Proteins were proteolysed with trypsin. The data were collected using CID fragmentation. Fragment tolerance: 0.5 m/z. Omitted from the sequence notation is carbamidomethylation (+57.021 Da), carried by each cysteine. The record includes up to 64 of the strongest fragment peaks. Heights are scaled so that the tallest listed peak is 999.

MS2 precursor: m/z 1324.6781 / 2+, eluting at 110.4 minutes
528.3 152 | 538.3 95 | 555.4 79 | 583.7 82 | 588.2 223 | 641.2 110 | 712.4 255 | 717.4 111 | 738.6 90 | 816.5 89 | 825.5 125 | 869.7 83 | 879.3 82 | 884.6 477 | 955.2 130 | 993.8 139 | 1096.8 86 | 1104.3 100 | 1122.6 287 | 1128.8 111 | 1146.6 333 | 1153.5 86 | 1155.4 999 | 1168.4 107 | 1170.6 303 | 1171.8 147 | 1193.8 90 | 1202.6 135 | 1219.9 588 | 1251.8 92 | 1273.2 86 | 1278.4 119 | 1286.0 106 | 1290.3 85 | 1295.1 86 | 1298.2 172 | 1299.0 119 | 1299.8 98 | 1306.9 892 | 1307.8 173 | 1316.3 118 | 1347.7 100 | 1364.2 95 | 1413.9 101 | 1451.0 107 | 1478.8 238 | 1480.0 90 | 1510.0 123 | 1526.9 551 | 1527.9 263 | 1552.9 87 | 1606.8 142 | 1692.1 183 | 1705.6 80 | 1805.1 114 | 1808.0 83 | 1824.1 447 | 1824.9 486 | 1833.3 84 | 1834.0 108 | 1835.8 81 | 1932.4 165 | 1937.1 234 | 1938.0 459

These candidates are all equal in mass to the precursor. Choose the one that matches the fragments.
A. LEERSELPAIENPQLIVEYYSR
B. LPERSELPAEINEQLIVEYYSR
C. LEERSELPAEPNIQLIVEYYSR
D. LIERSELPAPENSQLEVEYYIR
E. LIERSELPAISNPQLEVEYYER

Result: B, LPERSELPAEINEQLIVEYYSR. Matching the b and y ions to the spectrum gives 10 for A, 21 for B, 11 for C, 4 for D and 4 for E.

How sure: secure, 99%
Peak annotations:
1155.4 → y_19++
1219.9 → y_20++
1526.9 → y_12+
1824.9 → y_15+ iso1
1824.1 → y_15+
1170.6 → y_9+
1122.6 → b_10+
1527.9 → y_12+ iso1
712.4 → b_6+
1478.8 → b_13+
1937.1 → y_16+
588.2 → y_4+
1171.8 → y_9+ iso1
1606.8 → b_14+
993.8 → b_9+
825.5 → b_7+
717.4 → y_5+
1413.9 → y_11+
816.5 → y_6+
555.4 → a_5+